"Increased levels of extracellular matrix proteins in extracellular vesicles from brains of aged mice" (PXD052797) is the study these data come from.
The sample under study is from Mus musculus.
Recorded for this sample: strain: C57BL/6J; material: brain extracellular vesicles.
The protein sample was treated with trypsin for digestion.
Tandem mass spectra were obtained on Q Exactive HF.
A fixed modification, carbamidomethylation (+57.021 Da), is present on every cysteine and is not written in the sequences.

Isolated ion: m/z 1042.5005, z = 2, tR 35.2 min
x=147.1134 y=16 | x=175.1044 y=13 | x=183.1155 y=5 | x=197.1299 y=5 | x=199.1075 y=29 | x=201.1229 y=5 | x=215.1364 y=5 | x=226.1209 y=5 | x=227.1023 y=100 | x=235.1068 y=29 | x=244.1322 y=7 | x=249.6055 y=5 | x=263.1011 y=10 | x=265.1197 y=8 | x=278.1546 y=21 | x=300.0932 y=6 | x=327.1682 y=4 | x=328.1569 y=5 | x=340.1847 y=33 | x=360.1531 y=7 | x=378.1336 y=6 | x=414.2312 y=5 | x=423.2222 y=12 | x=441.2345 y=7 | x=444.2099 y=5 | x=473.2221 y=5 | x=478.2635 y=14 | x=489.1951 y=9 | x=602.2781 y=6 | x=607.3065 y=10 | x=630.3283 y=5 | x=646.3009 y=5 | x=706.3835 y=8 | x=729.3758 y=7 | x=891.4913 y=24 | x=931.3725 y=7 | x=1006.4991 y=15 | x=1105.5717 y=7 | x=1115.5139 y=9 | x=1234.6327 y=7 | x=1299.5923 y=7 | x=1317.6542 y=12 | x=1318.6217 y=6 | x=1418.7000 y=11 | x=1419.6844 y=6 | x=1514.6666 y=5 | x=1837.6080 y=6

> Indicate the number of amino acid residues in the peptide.
The peptide is 18 residues long.

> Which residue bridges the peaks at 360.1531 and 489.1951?
That is a gap of 129.0420, so it matches glutamate (E) (residue mass 129.0426).

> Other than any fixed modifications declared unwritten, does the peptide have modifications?
Yes; oxidation on M7.

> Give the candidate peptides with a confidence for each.
DFPELTM(+15.99)EVDGKVESIMK
ID confidence: very strong

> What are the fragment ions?
147.1134: y1, 235.1068: a2, 263.1011: b2, 278.1546: y2, 340.1847: int. PEL, 360.1531: b3, 378.1336: int. TM(+15.99)E, 414.2312: int. GKVE, 441.2345: int. PELT, 478.2635: y4, 489.1951: b4, 602.2781: b5, 607.3065: y5, 706.3835: y6, 891.4913: y8, 1006.4991: y9, 1105.5717: y10, 1234.6327: y11

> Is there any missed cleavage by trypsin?
The count is 1, after K12.

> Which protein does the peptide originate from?
V-type proton ATPase catalytic subunit A (Atp6v1a, P50516), residues 290 to 307.

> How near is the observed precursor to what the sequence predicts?
The mass error is +0.5 ppm, as the calculated m/z is 1042.4999.

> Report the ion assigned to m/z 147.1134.
The ion y1 accounts for m/z 147.1134: the last residue (K), charge 1+.